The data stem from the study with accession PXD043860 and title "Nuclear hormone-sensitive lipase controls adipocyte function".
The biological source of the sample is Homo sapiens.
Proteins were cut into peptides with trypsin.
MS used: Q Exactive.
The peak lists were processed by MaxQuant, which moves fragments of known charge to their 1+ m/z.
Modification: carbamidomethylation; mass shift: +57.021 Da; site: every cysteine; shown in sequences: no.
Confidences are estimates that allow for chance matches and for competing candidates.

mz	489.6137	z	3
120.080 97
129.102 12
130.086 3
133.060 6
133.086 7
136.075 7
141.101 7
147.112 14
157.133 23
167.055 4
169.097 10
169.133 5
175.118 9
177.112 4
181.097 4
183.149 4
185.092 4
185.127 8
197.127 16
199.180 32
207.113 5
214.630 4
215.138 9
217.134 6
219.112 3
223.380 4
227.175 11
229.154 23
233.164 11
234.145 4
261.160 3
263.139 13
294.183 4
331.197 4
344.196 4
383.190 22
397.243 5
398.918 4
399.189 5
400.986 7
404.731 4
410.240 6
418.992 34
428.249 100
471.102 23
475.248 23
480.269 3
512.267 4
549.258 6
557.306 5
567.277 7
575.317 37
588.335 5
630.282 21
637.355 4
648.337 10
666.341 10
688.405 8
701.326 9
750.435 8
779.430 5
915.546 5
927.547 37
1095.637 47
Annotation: 120.080 F immonium, 129.102 y(1)-H2O, 130.086 y(1)-NH3, 141.101 internal-AP-CO, 147.112 y(1), 169.097 internal-AP, 169.133 internal-PV-CO, 185.092 a(2), 197.127 internal-PV, 199.180 internal-LL-CO, 214.630 y(4)++, 227.175 internal-LL, 233.164 internal-LF-CO, 234.145 y(2), 261.160 internal-LF, 331.197 y(3), 383.190 b(4), 397.243 internal-PSVL, 410.240 y(4)-H2O, 428.249 y(4), 549.258 b(6)-H2O, 557.306 y(5)-H2O, 567.277 b(6), 575.317 y(5), 648.337 b(7)-H2O, 666.341 b(7), 688.405 y(6), 779.430 b(8)
Match: DPVAPSVLLFPPSK
Probability: 99%
Elemental formula: C70H111N15O19
Calculated mass: 1465.8181 Da
Mass error: +0.8 ppm
Bond coverage: 9 of 13
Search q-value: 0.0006
Residues whose order the peaks leave open: D1-A4, P5-S6